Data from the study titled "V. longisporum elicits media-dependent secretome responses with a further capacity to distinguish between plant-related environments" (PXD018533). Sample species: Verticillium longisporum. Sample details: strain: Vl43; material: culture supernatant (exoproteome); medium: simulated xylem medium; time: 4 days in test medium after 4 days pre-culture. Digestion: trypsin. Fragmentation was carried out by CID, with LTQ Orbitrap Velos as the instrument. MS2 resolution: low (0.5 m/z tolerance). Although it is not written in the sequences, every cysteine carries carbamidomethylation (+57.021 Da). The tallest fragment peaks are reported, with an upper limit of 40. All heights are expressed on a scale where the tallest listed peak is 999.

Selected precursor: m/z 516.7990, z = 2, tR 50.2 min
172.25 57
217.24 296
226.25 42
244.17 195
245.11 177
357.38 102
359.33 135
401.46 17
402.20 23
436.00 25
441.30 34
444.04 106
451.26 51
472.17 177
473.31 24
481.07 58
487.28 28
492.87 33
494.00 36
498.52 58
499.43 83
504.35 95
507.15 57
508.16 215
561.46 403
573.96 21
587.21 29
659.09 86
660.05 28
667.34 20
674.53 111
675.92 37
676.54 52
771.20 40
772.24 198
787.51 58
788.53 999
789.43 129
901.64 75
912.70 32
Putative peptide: MLNLGFLPK
Confidence: 99%
Chemical formula: C49H81N11O11S
Calculated mass: 1031.5838 Da
Error: -0.3 ppm
Intensity explained: 68%
Peak assignments:
244.17,y2
357.38,y3
504.35,y4
561.46,y5
674.53,y6
788.53,y7
901.64,y8
451.26,y8 2+
359.33,b3
472.17,b4
676.54,b6
226.25,y2-H2O
487.28,y4-NH3
217.24,a2
508.16,p-H2O 2+
473.31,b4 isotope